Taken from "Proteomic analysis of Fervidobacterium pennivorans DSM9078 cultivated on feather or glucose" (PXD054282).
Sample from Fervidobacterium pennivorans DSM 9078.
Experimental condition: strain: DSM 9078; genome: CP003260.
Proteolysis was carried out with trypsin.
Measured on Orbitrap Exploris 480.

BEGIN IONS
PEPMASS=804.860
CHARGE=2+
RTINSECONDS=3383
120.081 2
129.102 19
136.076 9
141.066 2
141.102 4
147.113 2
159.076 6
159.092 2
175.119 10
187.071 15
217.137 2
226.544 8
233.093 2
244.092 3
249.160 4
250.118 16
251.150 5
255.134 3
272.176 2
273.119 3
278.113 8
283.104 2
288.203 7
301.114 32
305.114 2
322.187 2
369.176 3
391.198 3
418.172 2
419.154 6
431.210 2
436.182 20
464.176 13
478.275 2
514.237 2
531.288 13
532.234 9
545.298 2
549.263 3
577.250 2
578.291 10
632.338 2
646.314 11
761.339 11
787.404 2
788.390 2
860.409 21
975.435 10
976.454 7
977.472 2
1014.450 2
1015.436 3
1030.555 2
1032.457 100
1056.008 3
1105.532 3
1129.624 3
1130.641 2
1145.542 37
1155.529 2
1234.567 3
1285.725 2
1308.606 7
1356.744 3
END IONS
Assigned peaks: 175.119 is y1 | 288.203 is y2 | 531.288 is y4 | 646.314 is y5 | 761.339 is y6 | 860.409 is y7 | 975.435 is y8 | 1032.457 is y9 | 1145.542 is y10 | 1308.606 is y11 | 187.071 is b2 | 301.114 is b3 | 464.176 is b4 | 1014.450 is y9-18 | 1015.436 is y9-17 | 283.104 is b3-18 | 159.076 is a2 | 273.119 is a3 | 436.182 is a4 | 244.092 is internal-EN | 250.118 is internal-NY-28 | 278.113 is internal-NY | 391.198 is internal-NYI | 136.076 is Y immonium
Candidate: GENYIGDVDDNELR (confidence 99%)
Modifications: none; Molecular formula: C66H101N19O28; Calculated monoisotopic mass: 1607.7063 Da; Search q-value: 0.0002; Protein match: Nucleotide sugar dehydrogenase (Ferpe_0090, H9U9Q9); Location: 53-66; Order not shown by the fragments: G1-E2, N11-E12